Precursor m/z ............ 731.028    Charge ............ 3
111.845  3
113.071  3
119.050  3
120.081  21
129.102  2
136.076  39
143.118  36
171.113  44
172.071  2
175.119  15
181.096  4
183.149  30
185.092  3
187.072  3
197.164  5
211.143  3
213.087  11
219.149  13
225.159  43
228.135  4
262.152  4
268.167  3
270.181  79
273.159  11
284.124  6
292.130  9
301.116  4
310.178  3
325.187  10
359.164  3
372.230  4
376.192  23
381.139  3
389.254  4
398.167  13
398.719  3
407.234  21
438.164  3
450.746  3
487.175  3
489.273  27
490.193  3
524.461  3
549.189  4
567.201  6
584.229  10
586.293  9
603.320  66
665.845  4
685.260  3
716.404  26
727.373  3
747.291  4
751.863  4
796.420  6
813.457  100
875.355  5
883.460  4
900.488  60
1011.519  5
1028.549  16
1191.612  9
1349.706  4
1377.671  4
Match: GLVFPDANGEYQSPINLNSR, 0.99
Modified residues: none
Molecular formula: C96H147N27O32
Stretches of unproven order: G1-L2, F4-N8, G9-E10
Identified fragments: {"y7": 813.457, "b3": 270.181, "y5": 603.320, "y8": 900.488, "b2": 171.113, "imm Y": 136.076, "a2": 143.118, "internal-PI-CO": 183.149, "y4": 489.273, "y6": 716.404, "y3": 376.192, "y7++": 407.234, "imm F": 120.081, "y9": 1028.549, "y1": 175.119, "internal-PDAN": 398.167, "internal-PD": 213.087, "internal-PIN": 325.187, "internal-PDANGE": 584.229, "y5-NH3": 586.293, "y10": 1191.612, "internal-YQ": 292.130, "internal-PDA": 284.124, "y9-NH3": 1011.519, "internal-IN": 228.135, "y2": 262.152, "y12": 1377.671, "internal-DAN": 301.116, "y8-NH3": 883.460, "internal-PI": 211.143, "y8++": 450.746, "internal-DA": 187.072, "internal-SP": 185.092, "y7-NH3++": 398.719, "y3-NH3": 359.164, "internal-NG": 172.071}

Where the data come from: Sample: Homo sapiens. MS/MS fragmentation: HCD.